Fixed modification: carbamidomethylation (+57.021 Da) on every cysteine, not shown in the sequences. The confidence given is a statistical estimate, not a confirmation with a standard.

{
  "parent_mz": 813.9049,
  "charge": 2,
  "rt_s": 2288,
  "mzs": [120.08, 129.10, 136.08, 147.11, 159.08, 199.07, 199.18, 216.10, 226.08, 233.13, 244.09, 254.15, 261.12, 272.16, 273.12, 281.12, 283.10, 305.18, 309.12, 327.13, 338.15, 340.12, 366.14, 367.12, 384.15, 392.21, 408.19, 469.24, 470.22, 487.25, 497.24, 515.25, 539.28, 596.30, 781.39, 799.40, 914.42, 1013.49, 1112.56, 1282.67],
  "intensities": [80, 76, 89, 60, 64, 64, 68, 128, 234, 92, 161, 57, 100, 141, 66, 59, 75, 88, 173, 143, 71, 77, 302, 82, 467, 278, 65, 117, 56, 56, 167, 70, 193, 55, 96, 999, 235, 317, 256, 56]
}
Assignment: ENTGLVVDPYFSGTK
Chance of being right: 99%
Modifications: none; Chemical formula: C73H111N17O25; Calculated mass: 1625.7937 Da; Explained intensity: 81%; Source protein: Glycerol kinase (glpK, B6ER09); Protein's organism: Aliivibrio salmonicida; Order not shown by the fragments: E1-N2, G4-L5, P9-Y10, G13-T14
Assignments: 147.11 -> y1, 305.18 -> y3, 392.21 -> y4, 539.28 -> y5, 799.40 -> y7, 914.42 -> y8, 1013.49 -> y9, 1112.56 -> y10, 1282.67 -> y12, 244.09 -> b2, 515.25 -> b5, 129.10 -> y1-H2O, 781.39 -> y7-H2O, 226.08 -> b2-H2O, 327.13 -> b3-H2O, 384.15 -> b4-H2O, 497.24 -> b5-H2O, 596.30 -> b6-H2O, 216.10 -> a2, 487.25 -> a5, 159.08 -> int(TG), 233.13 -> int(PY-CO), 254.15 -> int(TGL-H2O), 261.12 -> int(PY), 272.16 -> int(TGL), 273.12 -> int(NTG), 408.19 -> int(PYF), 120.08 -> F immonium, 136.08 -> Y immonium

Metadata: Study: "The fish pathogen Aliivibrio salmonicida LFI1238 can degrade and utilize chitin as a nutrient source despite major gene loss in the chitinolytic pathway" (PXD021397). The sample comes from Aliivibrio salmonicida LFI1238. Sample details: strain: LFI1238; medium: minimal medium with 1% beta-chitin as sole carbon source; time: mid-exponential phase. Enzyme: trypsin. For these measurements the instrument was Q Exactive and fragmentation was done by HCD.